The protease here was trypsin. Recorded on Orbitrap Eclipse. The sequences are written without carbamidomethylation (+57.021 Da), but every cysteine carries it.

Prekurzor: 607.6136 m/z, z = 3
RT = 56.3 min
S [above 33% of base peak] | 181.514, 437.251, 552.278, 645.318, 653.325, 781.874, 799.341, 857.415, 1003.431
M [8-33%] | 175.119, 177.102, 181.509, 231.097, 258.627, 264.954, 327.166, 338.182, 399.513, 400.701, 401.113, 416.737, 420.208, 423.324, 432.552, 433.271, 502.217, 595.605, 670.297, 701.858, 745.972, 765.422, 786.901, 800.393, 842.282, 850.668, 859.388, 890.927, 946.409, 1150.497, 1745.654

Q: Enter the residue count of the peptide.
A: Number of residues: 14.

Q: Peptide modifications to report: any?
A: No reportable modification.

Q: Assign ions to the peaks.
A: y(1) = 175.119 | a(2) = 231.097 | y(5)²⁺ = 327.166 | y(2) = 338.182 | y(6)²⁺ = 400.701 | b(3)-H2O = 401.113 | y(7)-H2O²⁺ = 420.208 | y(3) = 437.251 | b(8)-H2O²⁺ = 502.217 | y(4) = 552.278 | y(10)²⁺ = 645.318 | y(5) = 653.325 | b(5)-H2O = 670.297 | y(11)²⁺ = 701.858 | y(12)²⁺ = 781.874 | b(6)-H2O = 799.341 | y(6) = 800.393 | y(7) = 857.415 | b(7)-H2O = 946.409 | b(8)-H2O = 1003.431 | b(9)-H2O = 1150.497

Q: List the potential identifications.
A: EECLREFGFTDVYR
Chance of being right: 0.99

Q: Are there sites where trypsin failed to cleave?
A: 1 skipped, after R5.